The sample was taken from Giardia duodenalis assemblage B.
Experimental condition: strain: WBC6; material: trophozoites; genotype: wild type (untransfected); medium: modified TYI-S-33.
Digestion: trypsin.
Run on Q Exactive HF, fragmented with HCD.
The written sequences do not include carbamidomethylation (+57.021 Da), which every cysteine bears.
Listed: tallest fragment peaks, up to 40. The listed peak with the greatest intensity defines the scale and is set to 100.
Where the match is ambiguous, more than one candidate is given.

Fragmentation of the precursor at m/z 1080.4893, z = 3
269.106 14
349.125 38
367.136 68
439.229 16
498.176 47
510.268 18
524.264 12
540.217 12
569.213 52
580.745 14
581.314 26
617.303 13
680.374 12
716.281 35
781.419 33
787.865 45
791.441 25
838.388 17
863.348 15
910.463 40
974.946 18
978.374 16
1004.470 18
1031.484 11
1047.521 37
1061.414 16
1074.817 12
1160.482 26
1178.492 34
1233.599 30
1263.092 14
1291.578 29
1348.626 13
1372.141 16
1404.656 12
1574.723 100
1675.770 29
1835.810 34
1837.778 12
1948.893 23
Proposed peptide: NDHMAFFDTVILCTPEDWHETVAAYTR 99%
Modifications: only the fixed ones
Elemental formula: C144H207N37O45S2
Theoretical neutral mass: 3238.4488 Da
Explained intensity: 89%
Backbone bonds with an ion: 20 of 26
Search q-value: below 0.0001
Peak annotations:
269.106 14 int(HM)
349.125 38 b3-18
367.136 68 b3
439.229 16 y3
498.176 47 b4
510.268 18 y4
524.264 12 y9^2
540.217 12 b9^2
569.213 52 b5
580.745 14 b10-18^2
581.314 26 none
617.303 13 y10^2
680.374 12 y6
716.281 35 b6
781.419 33 y7
787.865 45 y13^2
791.441 25 none
838.388 17 y14^2
863.348 15 b7
910.463 40 y8
974.946 18 y16^2
978.374 16 b8
1004.470 18 none
1031.484 11 y17^2
1047.521 37 y9
1061.414 16 b9-18
1074.817 12 p-17^3
1160.482 26 b10-18
1178.492 34 b10
1233.599 30 y10
1263.092 14 none
1291.578 29 b11
1348.626 13 y11
1372.141 16 none
1404.656 12 b12
1574.723 100 y13
1675.770 29 y14
1835.810 34 y15
1837.778 12 none
1948.893 23 y16